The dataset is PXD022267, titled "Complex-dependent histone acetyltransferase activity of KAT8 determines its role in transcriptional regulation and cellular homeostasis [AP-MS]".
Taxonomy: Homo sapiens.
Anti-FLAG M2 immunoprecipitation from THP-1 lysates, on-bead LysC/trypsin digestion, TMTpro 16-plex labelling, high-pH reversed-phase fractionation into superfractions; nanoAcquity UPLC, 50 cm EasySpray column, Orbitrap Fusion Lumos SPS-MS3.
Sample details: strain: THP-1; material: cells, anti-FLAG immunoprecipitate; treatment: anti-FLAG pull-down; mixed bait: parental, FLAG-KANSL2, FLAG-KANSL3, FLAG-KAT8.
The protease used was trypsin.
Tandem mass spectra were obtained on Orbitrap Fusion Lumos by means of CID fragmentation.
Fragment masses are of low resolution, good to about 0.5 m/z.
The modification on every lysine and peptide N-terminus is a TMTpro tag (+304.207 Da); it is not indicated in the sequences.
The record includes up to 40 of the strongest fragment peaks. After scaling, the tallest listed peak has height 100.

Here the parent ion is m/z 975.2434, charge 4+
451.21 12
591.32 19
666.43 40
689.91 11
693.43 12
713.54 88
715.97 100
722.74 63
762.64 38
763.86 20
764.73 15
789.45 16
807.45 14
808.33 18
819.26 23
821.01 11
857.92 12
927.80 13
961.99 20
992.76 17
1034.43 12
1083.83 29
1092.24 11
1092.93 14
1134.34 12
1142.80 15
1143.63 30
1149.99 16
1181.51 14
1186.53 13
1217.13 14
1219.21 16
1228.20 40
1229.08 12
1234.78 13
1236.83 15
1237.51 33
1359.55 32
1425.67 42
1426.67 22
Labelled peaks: [(451.21, "y1"), (693.43, "y3"), (808.33, "y4"), (1181.51, "y7"), (591.32, "y7(2+)"), (1425.67, "y9"), (713.54, "y9(2+)"), (807.45, "y11(2+)"), (857.92, "y12(2+)"), (1234.78, "y19(2+)"), (666.43, "b9(2+)"), (715.97, "b10(2+)"), (821.01, "b12(2+)"), (927.80, "b14(2+)"), (992.76, "b15(2+)"), (1092.93, "b17(2+)"), (1237.51, "b20(2+)"), (1359.55, "b22(2+)"), (1083.83, "b17-H2O(2+)"), (1134.34, "b18-H2O(2+)"), (1228.20, "b20-H2O(2+)"), (1186.53, "b19(2+) or y18(2+)"), (1426.67, "y9 iso1")]
Peptide matches:
1) QHESTIESDVPIDVETVTSTPM(ox)PLYDNQK, 0.98
Chemical formula: C156[13C]14H271N37[15N]4O60S
Monoisotopic mass: 3896.9487 Da
Precursor error: -1.1 ppm
Organism: Homo sapiens
Stretches of unproven order: Q1-D9, P11-I12, D13-V14, T16-V17, S19-T20, P21-M22, P23-Y25, N27-Q28